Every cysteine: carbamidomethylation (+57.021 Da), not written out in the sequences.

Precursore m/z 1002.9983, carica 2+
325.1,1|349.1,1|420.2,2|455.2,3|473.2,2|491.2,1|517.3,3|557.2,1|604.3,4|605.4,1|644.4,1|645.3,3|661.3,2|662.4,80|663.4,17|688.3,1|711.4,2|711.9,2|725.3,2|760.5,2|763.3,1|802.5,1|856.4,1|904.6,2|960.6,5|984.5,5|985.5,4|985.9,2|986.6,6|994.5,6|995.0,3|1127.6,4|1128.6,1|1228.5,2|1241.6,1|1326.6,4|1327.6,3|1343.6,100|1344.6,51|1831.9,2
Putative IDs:
  LNNLEYNPNRDPQVYR (confidence 0.90)
Mods: none; Calculated mass: 2003.9813 Da; Bonds covered: 4 of 15; Neutral mass: 2003.982 Da; Residues the ladder does not order: L1-L4, Y6-R10, P12-R16
Fragment ions: 1343.6 -> b11; 662.4 -> y5; 1344.6 -> b11 13C; 663.4 -> y5 13C; 1326.6 -> b11-NH3; 1127.6 -> y9-NH3; 645.3 -> y5-NH3; 1327.6 -> b11-NH3 13C; 455.2 -> b4; 711.4 -> y11^2; 760.5 -> y6-NH3; 1228.5 -> b10; 325.1 -> b3-NH3; 1128.6 -> y9-NH3 13C

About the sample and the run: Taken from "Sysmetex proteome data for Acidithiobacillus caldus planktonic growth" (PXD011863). This sample is of Acidithiobacillus caldus origin. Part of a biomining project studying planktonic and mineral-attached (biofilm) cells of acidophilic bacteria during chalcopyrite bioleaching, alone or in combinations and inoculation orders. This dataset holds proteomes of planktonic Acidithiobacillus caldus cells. Recorded for this sample: material: planktonic cells. Enzyme: trypsin. Which instrument? LTQ Orbitrap Elite. Expect fragment mass errors of up to 0.5 m/z.